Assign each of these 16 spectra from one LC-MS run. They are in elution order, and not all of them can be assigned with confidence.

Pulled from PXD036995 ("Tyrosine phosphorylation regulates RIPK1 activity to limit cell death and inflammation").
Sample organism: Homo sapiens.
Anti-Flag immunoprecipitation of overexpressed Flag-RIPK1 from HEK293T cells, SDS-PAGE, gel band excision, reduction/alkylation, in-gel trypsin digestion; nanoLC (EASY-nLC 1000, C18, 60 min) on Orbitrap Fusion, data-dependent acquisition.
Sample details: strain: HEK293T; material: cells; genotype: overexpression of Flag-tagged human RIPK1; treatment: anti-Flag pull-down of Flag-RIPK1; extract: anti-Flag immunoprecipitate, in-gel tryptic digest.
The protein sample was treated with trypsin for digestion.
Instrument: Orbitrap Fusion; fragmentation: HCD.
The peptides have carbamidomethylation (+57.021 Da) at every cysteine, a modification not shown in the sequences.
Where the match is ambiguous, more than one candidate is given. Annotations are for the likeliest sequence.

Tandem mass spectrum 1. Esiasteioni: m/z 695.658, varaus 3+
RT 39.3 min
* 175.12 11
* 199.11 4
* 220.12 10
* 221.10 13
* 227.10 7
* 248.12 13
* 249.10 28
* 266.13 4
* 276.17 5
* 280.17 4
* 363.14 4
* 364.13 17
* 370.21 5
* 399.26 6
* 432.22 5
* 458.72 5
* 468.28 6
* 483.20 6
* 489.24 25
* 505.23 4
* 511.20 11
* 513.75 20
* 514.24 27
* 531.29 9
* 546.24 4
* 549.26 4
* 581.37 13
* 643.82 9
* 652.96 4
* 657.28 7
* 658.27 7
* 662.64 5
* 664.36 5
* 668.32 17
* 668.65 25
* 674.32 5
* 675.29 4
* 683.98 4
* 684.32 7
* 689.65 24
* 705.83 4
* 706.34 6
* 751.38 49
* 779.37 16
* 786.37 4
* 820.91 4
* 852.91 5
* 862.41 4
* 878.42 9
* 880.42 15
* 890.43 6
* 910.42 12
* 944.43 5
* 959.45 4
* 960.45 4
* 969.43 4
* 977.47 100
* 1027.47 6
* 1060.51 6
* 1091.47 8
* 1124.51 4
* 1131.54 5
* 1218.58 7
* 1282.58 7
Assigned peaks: 175.12 y1, 199.11 int PE-CO, 227.10 int PE, 248.12 b2-H2O, 249.10 b2-NH3, 266.13 b2, 276.17 int FK, 363.14 b3-H2O, 364.13 b3-NH3, 432.22 y3, 489.24 y8++, 511.20 b4-NH3, 531.29 y4, 546.24 b9-NH3++, 657.28 b5-H2O, 658.27 b5-NH3, 674.32 precursor-CH4SO+++, 675.29 b5, 689.65 precursor-H2O+++, 705.83 y12++, 706.34 y12++ isotope, 751.38 y6, 779.37 y13++, 820.91 y14-CH4SO++, 852.91 y14++, 862.41 y7-H2O, 878.42 y15-CH4SO++, 880.42 y7, 890.43 b7, 910.42 y15++, 944.43 b8-NH3, 960.45 y8-NH3, 977.47 y8, 1060.51 y9-CH4SO, 1091.47 b9-NH3, 1124.51 y9, 1131.54 y10-CH4SO, 1218.58 y11-CH4SO, 1282.58 y11
Rank 1: QHDFFKSAM[Oxidation]PEGYVQER
Assignment confidence: almost certain, 99%
Calculated monoisotopic mass: 2083.9422 Da
Matched intensity: 68%

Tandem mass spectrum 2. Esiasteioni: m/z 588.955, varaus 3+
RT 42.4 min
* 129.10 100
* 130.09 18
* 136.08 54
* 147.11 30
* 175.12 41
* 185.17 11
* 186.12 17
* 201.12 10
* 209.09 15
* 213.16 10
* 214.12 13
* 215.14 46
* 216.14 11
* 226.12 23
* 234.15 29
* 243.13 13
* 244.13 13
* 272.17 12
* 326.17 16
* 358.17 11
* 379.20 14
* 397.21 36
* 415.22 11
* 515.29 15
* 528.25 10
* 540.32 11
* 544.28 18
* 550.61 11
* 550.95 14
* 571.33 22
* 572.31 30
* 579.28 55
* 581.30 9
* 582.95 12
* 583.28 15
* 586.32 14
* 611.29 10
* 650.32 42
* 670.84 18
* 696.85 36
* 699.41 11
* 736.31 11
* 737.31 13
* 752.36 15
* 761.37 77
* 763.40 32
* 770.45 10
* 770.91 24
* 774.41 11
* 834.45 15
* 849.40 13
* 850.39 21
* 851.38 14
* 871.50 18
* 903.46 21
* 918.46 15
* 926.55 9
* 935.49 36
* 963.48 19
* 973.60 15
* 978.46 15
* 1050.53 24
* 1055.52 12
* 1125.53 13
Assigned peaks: 129.10 y1-H2O, 130.09 y1-NH3, 136.08 immonium Y, 147.11 y1, 216.14 a2, 226.12 b2-H2O, 234.15 y2, 244.13 b2, 379.20 y3-H2O, 397.21 y3, 544.28 y4, 550.61 y13+++, 550.95 y13+++ isotope, 582.95 precursor-H2O+++, 583.28 precursor-NH3+++, 611.29 b10++, 696.85 y11++, 752.36 y12-H2O++, 761.37 y12++
Rank 1: DKETSRDEFIFYSK
Assignment confidence: highly likely, 90%
Calculated monoisotopic mass: 1763.8366 Da
Matched intensity: 39%

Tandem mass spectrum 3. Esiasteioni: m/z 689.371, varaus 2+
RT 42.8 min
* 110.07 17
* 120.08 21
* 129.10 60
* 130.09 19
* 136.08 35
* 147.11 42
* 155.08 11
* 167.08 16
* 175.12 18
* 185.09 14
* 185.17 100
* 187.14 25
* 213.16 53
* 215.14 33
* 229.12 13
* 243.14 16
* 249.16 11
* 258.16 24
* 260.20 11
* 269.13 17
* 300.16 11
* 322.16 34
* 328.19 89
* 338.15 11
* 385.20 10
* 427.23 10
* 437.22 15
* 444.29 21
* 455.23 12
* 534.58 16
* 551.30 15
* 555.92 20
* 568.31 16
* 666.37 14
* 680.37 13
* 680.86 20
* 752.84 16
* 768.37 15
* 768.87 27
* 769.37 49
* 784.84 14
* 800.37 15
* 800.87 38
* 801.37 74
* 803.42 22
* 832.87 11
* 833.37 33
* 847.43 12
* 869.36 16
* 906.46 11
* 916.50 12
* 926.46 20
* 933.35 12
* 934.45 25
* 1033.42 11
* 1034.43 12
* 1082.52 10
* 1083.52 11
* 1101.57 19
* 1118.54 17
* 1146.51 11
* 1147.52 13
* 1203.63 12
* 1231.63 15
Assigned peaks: 120.08 immonium F, 129.10 y1-H2O, 130.09 y1-NH3, 147.11 y1, 260.20 y2, 385.20 b3, 444.29 y4, 680.37 precursor-H2O++, 680.86 precursor-NH3++, 847.43 b7, 1118.54 b10, 1203.63 a11, 1231.63 b11
Rank 1: NNRPAFFSPSLK
Assignment confidence: highly likely, 90%
Calculated monoisotopic mass: 1376.7201 Da
Matched intensity: 19%

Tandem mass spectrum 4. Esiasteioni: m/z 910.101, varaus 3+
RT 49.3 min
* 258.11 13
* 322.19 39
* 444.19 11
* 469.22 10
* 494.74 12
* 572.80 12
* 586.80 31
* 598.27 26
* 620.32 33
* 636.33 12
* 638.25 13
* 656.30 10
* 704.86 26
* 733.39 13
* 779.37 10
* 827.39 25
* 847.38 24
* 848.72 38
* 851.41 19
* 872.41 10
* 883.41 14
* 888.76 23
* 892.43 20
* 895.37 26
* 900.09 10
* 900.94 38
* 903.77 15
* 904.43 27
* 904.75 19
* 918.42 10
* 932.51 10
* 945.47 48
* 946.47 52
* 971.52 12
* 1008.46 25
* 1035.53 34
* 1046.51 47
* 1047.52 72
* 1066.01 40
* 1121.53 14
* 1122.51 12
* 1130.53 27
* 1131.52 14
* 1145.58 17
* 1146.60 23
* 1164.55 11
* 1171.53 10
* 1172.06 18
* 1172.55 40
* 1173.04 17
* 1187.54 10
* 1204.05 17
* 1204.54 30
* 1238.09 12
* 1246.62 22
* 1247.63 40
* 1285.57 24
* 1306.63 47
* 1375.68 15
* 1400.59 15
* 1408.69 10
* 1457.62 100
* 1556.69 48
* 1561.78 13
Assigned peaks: 322.19 b3, 469.22 b4, 586.80 b11++, 598.27 b5, 620.32 y5, 636.33 b12++, 779.37 b15++, 847.38 y14++, 848.72 y22+++, 872.41 y23+++, 888.76 precursor-CH4SO+++, 895.37 y7, 904.43 precursor-NH3+++, 918.42 y16++, 1008.46 y8, 1035.53 b10, 1066.01 y19++, 1121.53 y20-H2O++, 1130.53 y20++, 1171.53 y9, 1172.06 y21-CH4SO++, 1172.55 y21-CH4SO++ isotope, 1204.05 y21++, 1285.57 y10, 1400.59 y11, 1457.62 y12, 1556.69 y13
Rank 1: LAHM[Oxidation]EPVVAAHVGDNYLCDYQGPR
Assignment confidence: almost certain, 99%
Calculated monoisotopic mass: 2727.2534 Da
Matched intensity: 48%

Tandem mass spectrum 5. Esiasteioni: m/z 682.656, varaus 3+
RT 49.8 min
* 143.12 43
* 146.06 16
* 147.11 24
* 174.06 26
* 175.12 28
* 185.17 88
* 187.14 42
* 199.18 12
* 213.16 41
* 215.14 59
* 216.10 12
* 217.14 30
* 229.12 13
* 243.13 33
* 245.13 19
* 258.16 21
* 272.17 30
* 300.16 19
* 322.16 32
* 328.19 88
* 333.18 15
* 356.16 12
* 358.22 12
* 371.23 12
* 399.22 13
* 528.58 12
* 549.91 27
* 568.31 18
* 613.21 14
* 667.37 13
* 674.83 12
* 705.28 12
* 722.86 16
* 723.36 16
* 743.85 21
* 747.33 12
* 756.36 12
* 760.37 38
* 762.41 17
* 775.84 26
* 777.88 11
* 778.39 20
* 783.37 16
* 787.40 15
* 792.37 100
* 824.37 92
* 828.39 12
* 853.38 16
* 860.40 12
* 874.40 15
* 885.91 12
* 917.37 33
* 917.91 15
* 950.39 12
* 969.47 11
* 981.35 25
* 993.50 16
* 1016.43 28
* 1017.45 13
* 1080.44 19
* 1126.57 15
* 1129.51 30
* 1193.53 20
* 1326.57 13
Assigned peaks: 175.12 y1, 185.17 a2, 213.16 b2, 258.16 y2-CH4SO, 300.16 int LDA, 322.16 y2, 328.19 b3, 356.16 int PGGGS, 371.23 a4, 399.22 b4, 705.28 y5, 743.85 y14-CH4SO++, 747.33 y13++, 775.84 y14++, 792.37 y15-CH4SO++, 824.37 y15++, 917.37 y7-CH4SO, 981.35 y7, 1016.43 y8-CH4SO, 1080.44 y8, 1129.51 y9-CH4SO, 1193.53 y9
Rank 1: VLDAPGGGSVLVM[Oxidation]EHMDM[Oxidation]R
Assignment confidence: highly likely, 95%
Calculated monoisotopic mass: 2044.9380 Da
Matched intensity: 49%

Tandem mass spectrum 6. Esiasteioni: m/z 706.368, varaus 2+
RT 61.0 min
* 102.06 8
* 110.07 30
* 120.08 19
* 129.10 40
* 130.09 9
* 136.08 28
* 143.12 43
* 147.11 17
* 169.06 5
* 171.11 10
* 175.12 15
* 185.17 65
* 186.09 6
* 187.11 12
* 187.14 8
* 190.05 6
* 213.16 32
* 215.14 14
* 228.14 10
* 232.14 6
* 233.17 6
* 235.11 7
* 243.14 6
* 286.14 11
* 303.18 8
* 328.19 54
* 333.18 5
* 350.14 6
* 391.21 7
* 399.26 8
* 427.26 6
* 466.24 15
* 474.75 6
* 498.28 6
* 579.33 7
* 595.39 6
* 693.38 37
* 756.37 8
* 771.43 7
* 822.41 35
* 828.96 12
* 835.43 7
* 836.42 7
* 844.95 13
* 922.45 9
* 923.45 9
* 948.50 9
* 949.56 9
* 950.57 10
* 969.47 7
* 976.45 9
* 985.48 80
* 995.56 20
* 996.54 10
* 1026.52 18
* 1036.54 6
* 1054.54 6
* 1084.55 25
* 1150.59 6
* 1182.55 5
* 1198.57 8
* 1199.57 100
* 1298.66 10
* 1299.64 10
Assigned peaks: 102.06 immonium E, 136.08 immonium Y, 175.12 y1, 185.17 a2, 213.16 b2, 228.14 int NL, 232.14 y2, 235.11 int YA, 303.18 y3, 328.19 b3, 399.26 a4, 427.26 b4, 466.24 y4, 579.33 y5, 693.38 y6, 822.41 y7, 985.48 y8, 1084.55 y9, 1182.55 y10-NH3, 1199.57 y10, 1298.66 y11
Rank 1: IVDVYENLYAGR
Assignment confidence: almost certain, 99%
Calculated monoisotopic mass: 1410.7143 Da
Matched intensity: 54%

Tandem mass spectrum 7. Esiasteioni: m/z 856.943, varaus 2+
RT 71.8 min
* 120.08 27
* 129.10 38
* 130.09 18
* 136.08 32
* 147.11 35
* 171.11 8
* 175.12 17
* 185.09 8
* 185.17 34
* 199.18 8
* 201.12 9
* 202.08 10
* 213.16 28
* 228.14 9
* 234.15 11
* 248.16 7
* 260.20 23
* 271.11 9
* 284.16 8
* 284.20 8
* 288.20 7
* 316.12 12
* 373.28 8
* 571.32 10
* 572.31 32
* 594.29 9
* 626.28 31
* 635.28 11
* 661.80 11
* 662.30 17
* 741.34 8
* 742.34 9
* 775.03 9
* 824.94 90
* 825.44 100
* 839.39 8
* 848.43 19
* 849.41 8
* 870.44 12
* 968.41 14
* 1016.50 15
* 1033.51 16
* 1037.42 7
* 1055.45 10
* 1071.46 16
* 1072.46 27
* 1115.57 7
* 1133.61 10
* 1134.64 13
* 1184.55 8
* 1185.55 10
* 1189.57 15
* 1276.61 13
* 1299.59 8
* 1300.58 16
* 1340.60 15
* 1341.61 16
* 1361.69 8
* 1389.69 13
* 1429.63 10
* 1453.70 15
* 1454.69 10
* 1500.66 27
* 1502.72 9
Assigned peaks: 120.08 immonium F, 129.10 y1-H2O, 130.09 y1-NH3, 147.11 y1, 260.20 y2, 316.12 int EGE, 373.28 y3, 626.28 b11-H2O++, 635.28 b11++, 661.80 b12-H2O++, 662.30 b12-H2O++ isotope, 824.94 precursor-CH4SO++, 825.44 precursor-CH4SO++ isotope, 848.43 precursor-NH3++, 968.41 b8, 1037.42 b9-H2O, 1276.61 b12-CH4SO, 1340.60 b12, 1341.61 b12 isotope, 1389.69 b13-CH4SO, 1453.70 b13
Rank 1: RMFEGEM[Oxidation]ASLTAILK
Assignment confidence: about even, 55%
Also possible: RM[Oxidation]FEGEMASLTAILK - less likely, 35%
The doubt is over which residue is modified.

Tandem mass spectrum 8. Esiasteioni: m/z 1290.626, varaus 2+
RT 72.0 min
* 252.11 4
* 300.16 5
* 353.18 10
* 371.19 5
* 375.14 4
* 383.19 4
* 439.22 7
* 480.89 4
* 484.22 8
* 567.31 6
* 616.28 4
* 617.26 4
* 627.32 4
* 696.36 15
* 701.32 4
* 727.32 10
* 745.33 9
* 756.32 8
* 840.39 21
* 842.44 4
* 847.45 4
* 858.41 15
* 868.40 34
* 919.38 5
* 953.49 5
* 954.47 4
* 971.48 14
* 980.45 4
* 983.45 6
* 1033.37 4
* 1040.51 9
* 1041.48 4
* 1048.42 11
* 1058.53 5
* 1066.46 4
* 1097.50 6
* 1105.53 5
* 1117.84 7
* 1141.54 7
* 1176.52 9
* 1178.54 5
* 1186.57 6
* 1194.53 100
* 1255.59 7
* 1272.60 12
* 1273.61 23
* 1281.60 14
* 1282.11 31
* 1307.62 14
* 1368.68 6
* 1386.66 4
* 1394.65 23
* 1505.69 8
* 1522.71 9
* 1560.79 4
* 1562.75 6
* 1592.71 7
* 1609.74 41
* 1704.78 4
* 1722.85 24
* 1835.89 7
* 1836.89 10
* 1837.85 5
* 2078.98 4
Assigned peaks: 300.16 b3, 353.18 b4-H2O, 371.19 b4, 375.14 int MDQ, 439.22 y3, 484.22 b5-H2O, 567.31 y4, 617.26 b6, 696.36 y5, 727.32 b7-H2O, 745.33 b7, 840.39 b8-H2O, 858.41 b8, 868.40 y7, 953.49 b9-H2O, 954.47 b9-NH3, 971.48 b9, 983.45 y8, 1040.51 b10-H2O, 1041.48 b10-NH3, 1058.53 b10, 1105.53 y19++, 1176.52 y10-H2O, 1186.57 b11, 1194.53 y10, 1255.59 b12-H2O, 1273.61 b12, 1281.60 precursor-H2O++, 1282.11 precursor-NH3++, 1307.62 y11, 1368.68 b13-H2O, 1394.65 y12, 1505.69 y13-NH3, 1522.71 y13, 1592.71 y14-NH3, 1609.74 y14, 1704.78 y15-H2O, 1722.85 y15, 1835.89 y16, 1836.89 y16 isotope, 2078.98 y18
Rank 1: EGIAMDQLLSQSLPNDGDEKYEK
Assignment confidence: almost certain, 99%
Calculated monoisotopic mass: 2579.2061 Da
Matched intensity: 82%

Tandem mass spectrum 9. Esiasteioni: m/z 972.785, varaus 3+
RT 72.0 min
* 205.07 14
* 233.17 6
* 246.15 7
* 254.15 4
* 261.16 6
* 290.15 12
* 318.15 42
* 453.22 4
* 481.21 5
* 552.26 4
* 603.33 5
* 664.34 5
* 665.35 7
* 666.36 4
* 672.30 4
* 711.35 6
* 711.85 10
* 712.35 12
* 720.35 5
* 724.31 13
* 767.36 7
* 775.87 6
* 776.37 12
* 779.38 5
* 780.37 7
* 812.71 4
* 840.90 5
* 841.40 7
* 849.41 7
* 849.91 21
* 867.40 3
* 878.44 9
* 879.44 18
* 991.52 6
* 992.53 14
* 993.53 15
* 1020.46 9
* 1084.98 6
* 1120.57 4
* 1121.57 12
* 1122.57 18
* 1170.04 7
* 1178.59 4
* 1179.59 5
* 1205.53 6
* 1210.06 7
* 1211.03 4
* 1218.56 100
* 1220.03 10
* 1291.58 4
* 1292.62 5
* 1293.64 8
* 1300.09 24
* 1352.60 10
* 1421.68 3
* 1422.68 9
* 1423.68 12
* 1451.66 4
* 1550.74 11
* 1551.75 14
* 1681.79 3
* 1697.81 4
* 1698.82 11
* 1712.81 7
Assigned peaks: 205.07 b2, 254.15 b3-CH4SO, 290.15 a3, 318.15 b3, 453.22 a4, 481.21 b4, 724.31 y5, 1020.46 y16++, 1084.98 y17++, 1170.04 y19++, 1210.06 y20-NH3++, 1218.56 y20++, 1291.58 y21-NH3++, 1300.09 y21++
Rank 1: M[Oxidation]GLYPGLEGFRPVEQCNLDYCPER
Assignment confidence: highly likely, 90%
Calculated monoisotopic mass: 2915.3041 Da
Matched intensity: 39%

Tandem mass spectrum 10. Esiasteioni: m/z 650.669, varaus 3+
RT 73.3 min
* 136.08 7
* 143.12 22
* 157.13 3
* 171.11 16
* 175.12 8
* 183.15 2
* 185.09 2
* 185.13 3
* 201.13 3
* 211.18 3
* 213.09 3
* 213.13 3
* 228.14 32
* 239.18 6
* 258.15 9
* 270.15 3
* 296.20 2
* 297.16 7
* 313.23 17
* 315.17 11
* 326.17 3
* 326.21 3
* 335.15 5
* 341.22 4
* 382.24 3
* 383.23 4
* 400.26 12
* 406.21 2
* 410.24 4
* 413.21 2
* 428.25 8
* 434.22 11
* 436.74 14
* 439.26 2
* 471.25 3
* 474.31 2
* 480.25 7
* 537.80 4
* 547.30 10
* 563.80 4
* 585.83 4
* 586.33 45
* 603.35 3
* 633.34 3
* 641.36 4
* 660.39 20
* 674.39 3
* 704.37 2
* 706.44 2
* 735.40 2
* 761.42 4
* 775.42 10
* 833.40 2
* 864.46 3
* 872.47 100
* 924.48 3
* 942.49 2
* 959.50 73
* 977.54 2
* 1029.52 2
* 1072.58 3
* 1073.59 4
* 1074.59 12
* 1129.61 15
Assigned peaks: 136.08 immonium Y, 157.13 a2, 175.12 y1, 185.13 b2, 474.31 y4, 586.33 y5-NH3, 603.35 y5, 674.39 y6, 761.42 y7, 924.48 y8
Rank 1: ALTDPIQGTEYSAESLVR
Assignment confidence: highly likely, 90%
Calculated monoisotopic mass: 1948.9742 Da
Matched intensity: 14%
Likely interfering peptide: GLGLSPDLIVCR/2 at m/z 650.36, with 171.11 b2, 228.14 b3, 335.15 y2, 341.22 b4, 428.25 b5, 434.22 y3, 547.30 y4, 660.39 y5, 775.42 y6, 872.47 y7, 959.50 y8, 1072.58 y9, 1129.61 y10

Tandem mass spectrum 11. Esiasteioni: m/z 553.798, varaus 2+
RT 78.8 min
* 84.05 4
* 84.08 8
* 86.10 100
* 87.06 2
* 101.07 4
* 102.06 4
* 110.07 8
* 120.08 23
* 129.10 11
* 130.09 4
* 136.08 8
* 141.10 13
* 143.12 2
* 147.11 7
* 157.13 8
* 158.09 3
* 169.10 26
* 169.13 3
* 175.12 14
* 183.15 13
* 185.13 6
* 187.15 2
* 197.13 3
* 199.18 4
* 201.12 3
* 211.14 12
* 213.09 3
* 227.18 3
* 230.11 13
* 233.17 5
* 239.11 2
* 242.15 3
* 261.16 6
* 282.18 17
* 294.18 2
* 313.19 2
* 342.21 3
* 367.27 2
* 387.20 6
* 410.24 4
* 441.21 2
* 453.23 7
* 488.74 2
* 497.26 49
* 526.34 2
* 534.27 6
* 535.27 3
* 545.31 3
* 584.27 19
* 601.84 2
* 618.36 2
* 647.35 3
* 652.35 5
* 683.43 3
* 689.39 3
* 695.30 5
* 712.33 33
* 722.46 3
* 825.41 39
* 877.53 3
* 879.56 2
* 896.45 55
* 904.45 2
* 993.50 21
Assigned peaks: 84.05 immonium Q-NH3, 86.10 immonium L/I, 101.07 immonium Q, 120.08 immonium F, 141.10 int PA-CO, 157.13 int AL-CO, 158.09 y1-NH3, 169.10 int PA, 175.12 y1, 183.15 a2, 185.13 int AL, 211.14 b2, 242.15 int LQ, 282.18 b3, 313.19 int ALQ, 410.24 int PALQ, 453.23 y3, 488.74 y8-NH3++, 497.26 y8++, 584.27 y4, 695.30 y5-NH3, 712.33 y5, 825.41 y6, 896.45 y7, 993.50 y8
Rank 1: LPALQMFMR
Assignment confidence: almost certain, 99%
Calculated monoisotopic mass: 1105.5776 Da
Matched intensity: 75%

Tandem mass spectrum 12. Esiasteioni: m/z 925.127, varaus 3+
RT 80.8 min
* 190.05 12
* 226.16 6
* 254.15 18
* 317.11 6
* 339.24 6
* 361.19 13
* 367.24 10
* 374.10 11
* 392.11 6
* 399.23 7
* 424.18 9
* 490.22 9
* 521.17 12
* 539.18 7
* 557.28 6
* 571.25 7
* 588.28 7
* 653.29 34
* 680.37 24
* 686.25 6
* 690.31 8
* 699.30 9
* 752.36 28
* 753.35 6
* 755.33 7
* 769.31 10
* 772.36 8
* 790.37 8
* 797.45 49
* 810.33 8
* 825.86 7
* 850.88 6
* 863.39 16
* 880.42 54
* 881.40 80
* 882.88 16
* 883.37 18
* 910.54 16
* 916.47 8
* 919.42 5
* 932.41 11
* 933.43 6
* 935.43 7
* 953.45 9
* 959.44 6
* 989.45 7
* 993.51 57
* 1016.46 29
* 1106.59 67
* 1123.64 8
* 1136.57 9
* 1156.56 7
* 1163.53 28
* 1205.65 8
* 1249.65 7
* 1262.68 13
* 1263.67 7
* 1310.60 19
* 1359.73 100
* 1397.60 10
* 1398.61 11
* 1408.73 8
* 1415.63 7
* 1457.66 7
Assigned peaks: 399.23 y7++, 769.31 b12++, 797.45 y7, 825.86 b13++, 882.88 b14++, 910.54 y8, 932.41 b15++, 1123.64 y10
Rank 1: FWEGDFHRDM[Oxidation]EALNVLPPDVLTR
Assignment confidence: about even, 60%
Also possible: another sequence or form - about even, 40%

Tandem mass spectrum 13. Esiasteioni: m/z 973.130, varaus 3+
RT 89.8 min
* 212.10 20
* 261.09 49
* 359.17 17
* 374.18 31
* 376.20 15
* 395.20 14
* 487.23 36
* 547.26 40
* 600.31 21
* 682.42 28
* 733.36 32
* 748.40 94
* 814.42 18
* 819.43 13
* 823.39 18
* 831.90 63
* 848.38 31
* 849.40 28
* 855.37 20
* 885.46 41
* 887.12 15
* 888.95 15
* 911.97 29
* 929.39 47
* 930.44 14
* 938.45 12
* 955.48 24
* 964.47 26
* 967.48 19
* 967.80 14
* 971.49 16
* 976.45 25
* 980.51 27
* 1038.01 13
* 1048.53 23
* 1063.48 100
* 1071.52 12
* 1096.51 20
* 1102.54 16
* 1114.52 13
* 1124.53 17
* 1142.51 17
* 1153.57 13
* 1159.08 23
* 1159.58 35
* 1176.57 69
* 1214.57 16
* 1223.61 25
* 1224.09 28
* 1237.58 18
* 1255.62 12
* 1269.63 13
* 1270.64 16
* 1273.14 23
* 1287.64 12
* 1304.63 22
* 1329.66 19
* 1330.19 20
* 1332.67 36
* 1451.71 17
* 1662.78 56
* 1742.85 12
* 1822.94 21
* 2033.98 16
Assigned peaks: 359.17 y3-NH3, 376.20 y3, 487.23 int PNFQ, 547.26 y5, 600.31 int PNFQI, 733.36 y7, 823.39 y15-NH3++, 831.90 y15++, 848.38 y8, 855.37 b7, 976.45 y9, 1063.48 y10, 1142.51 b10, 1176.57 y11, 1237.58 b11-H2O, 1255.62 b11, 1304.63 y12, 1451.71 y13, 1662.78 y15
Rank 1: YQDEYGVSSIIPNFQISQDSVGNSNR
Assignment confidence: highly likely, 90%
Calculated monoisotopic mass: 2916.3526 Da
Matched intensity: 38%

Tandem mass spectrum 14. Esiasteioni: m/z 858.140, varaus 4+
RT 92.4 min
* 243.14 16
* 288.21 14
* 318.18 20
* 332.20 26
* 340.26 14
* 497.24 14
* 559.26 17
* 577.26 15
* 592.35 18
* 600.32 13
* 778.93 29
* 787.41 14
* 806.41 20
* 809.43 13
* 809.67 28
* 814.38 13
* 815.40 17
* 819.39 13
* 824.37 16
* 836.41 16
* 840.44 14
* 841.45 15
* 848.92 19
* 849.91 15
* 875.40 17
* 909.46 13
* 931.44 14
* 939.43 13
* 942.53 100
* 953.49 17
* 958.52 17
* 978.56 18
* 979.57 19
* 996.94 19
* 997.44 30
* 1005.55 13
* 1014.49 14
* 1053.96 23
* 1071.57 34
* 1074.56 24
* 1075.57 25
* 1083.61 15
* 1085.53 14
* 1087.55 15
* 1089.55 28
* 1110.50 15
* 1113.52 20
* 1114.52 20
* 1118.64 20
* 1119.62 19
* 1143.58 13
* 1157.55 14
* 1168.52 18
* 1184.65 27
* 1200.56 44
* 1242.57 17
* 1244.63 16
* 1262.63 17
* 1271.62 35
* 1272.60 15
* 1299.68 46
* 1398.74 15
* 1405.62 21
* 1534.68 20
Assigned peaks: 559.26 b5-H2O, 577.26 b5, 806.41 y7, 819.39 b7, 824.37 y13++, 939.43 y15++, 953.49 y8, 996.94 y16++, 997.44 y16++ isotope, 1053.96 y17++, 1110.50 y18++, 1113.52 y9, 1114.52 y9 isotope, 1242.57 y10, 1405.62 y11, 1534.68 y12
Rank 1: FNDTVIEEFDLNDETLEYECFGGEYRPK
Assignment confidence: highly likely, 90%
Calculated monoisotopic mass: 3428.5031 Da
Matched intensity: 23%

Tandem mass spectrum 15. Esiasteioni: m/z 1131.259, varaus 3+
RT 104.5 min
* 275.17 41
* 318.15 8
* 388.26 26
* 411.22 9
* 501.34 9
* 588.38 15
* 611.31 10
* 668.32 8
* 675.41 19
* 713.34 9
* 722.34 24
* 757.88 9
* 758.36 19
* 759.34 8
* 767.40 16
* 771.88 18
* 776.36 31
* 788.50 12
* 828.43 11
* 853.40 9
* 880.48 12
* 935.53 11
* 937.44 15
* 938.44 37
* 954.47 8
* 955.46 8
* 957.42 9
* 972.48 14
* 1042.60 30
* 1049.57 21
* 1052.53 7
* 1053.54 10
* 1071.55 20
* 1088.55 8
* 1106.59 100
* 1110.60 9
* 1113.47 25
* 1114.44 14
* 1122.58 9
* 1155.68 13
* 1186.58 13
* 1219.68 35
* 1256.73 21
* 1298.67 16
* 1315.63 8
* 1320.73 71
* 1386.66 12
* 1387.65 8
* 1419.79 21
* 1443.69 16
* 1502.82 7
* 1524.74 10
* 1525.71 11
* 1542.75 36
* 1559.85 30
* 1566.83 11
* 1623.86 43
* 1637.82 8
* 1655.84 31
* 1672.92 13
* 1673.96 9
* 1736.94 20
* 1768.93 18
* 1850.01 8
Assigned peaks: 275.17 y3, 318.15 int LGM[Oxidation], 388.26 y4, 501.34 y5, 588.38 y6, 611.31 int PVVDEA, 675.41 y7, 713.34 b14-H2O++, 722.34 b14++, 758.36 b7-H2O, 759.34 b7-NH3, 771.88 b15++, 776.36 b7, 788.50 y8, 828.43 b16++, 935.53 y9, 954.47 b9-H2O, 955.46 b9-NH3, 972.48 b9, 1042.60 y11-CH4SO, 1049.57 y10, 1053.54 b10-H2O, 1071.55 b10, 1106.59 y11, 1155.68 y12-CH4SO, 1186.58 b11, 1219.68 y12, 1256.73 y13-CH4SO, 1315.63 b12, 1320.73 y13, 1386.66 b13, 1419.79 y14, 1443.69 b14, 1502.82 y15-CH4SO, 1524.74 b15-H2O, 1525.71 b15-NH3, 1542.75 b15, 1559.85 y16-CH4SO, 1566.83 y15, 1623.86 y16, 1637.82 b16-H2O, 1655.84 b16, 1736.94 y17, 1768.93 b17, 1850.01 y18
Rank 1: EKGFDQAPVVDEAGVILGM[Oxidation]VTLGNM[Oxidation]LSSLLAGK
Assignment confidence: almost certain, 99%
Calculated monoisotopic mass: 3390.7415 Da
Matched intensity: 79%

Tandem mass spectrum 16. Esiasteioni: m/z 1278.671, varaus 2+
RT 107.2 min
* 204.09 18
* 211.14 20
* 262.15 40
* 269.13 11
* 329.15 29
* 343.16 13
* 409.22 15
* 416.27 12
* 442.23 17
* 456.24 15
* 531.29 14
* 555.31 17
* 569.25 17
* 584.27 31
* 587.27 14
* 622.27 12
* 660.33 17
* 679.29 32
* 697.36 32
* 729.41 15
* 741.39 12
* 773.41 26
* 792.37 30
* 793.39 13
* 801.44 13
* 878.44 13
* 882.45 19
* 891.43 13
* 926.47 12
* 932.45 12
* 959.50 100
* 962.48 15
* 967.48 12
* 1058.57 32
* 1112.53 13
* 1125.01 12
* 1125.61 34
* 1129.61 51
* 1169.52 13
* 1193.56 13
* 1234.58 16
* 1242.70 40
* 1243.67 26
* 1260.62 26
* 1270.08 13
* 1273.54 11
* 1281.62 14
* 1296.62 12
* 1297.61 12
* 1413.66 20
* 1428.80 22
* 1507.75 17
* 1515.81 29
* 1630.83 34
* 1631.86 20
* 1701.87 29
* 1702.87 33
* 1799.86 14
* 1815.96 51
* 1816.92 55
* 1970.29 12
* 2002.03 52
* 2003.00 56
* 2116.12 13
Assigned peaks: 329.15 b3, 343.16 int NDL, 416.27 y3, 442.23 b4, 456.24 int NDLL, 531.29 y4, 555.31 b5, 660.33 y5, 741.39 b6, 773.41 y6, 926.47 b8, 959.50 y7, 1058.57 y8, 1129.61 y9, 1242.70 y10, 1296.62 b12-H2O, 1297.61 b12-NH3, 1428.80 y12, 1515.81 y13, 1630.83 y14, 1701.87 y15, 1702.87 y15 isotope, 1815.96 y16, 2002.03 y17
Rank 1: VNDLLWNADSSVLAVWLEDLQR
Assignment confidence: almost certain, 99%
Calculated monoisotopic mass: 2555.3020 Da
Matched intensity: 46%